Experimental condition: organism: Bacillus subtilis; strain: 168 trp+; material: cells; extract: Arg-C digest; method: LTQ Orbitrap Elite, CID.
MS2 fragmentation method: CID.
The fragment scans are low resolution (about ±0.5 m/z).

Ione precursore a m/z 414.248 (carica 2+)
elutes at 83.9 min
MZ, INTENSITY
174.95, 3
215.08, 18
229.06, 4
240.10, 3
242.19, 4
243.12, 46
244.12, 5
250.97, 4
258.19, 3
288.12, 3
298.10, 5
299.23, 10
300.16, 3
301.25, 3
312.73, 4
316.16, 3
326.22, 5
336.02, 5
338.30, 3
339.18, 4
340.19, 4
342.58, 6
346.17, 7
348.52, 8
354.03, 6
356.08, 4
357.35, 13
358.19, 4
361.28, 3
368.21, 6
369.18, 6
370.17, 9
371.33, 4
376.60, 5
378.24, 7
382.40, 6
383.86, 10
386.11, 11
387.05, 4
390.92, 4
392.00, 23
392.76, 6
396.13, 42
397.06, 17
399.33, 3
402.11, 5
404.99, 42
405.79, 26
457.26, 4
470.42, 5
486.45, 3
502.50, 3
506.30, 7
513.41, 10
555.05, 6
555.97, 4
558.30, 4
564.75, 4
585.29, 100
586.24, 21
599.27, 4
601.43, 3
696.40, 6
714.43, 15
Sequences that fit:
  IEDLKPL | 99%
Modified residues: none
Chemical formula: C38H66N8O12
Monoisotopic mass: 826.4800 Da
Share of listed intensity explained: 42%
Observed mass: 826.481 Da
Specificity: one end was not made by the enzyme
Order taken from the database: P6-L7
Fragment annotation:
mz,ion
215.08,a(2)
243.12,b(2)
357.35,y(3)
404.99,prec-H2O++
470.42,y(4)
585.29,y(5)
586.24,y(5) 13C
599.27,b(5)
714.43,y(6)